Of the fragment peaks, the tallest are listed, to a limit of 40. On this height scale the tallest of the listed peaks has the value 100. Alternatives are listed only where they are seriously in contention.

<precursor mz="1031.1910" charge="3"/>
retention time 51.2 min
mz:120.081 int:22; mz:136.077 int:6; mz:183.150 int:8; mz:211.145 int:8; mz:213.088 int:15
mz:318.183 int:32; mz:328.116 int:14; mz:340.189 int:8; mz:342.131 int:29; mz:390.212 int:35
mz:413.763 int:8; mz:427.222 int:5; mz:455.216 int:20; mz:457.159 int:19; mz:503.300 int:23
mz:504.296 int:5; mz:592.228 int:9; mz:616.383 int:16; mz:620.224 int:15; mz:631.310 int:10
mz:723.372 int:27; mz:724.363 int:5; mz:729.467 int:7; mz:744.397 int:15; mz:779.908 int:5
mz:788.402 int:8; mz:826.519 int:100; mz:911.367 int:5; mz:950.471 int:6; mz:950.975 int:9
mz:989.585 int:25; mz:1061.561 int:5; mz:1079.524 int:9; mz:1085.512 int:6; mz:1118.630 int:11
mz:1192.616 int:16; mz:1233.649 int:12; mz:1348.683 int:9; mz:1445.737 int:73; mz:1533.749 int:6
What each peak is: 826.519 -> y8, 1445.737 -> y13, 390.212 -> y4, 318.183 -> b3, 342.131 -> int(PDE), 723.372 -> y13++, 989.585 -> y9, 503.300 -> y5, 120.081 -> imm F, 455.216 -> int(LPDE), 457.159 -> int(PDDE), 1192.616 -> b10, 616.383 -> y6, 744.397 -> int(PIEYQL), 213.088 -> int(PD), 620.224 -> int(PDDEY), 328.116 -> int(PDD), 1233.649 -> y11, 1118.630 -> y10, 631.310 -> int(PIEYQ), 950.975 -> y17++ 13C, 1079.524 -> b9, 1348.683 -> y12, 211.145 -> int(PI), 788.402 -> b7, 183.150 -> int(PI-CO), 340.189 -> int(PIE), 413.763 -> y8++, 729.467 -> y7, 1533.749 -> b13, 136.077 -> imm Y, 950.471 -> y17++, 779.908 -> y14++
Best hit: GLFMPIEYQLPDELPDDEYPLLLGTGR, 0.99
Precursor error: +8.1 ppm
Matched intensity: 94%
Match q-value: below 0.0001
Taxon: Acididesulfobacillus acetoxydans

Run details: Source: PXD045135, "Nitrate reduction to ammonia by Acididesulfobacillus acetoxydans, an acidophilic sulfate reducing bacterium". The sample derives from Acididesulfobacillus acetoxydans. Experimental condition: strain: DSM 29876; material: cells; medium: anoxic basal medium with glycerol and yeast extract; time: mid-exponential phase; treatment: nitrate as electron acceptor (20 mM nitrate). Digestion of the proteins employed trypsin. MS instrument: Orbitrap Exploris 480 | fragmentation: HCD.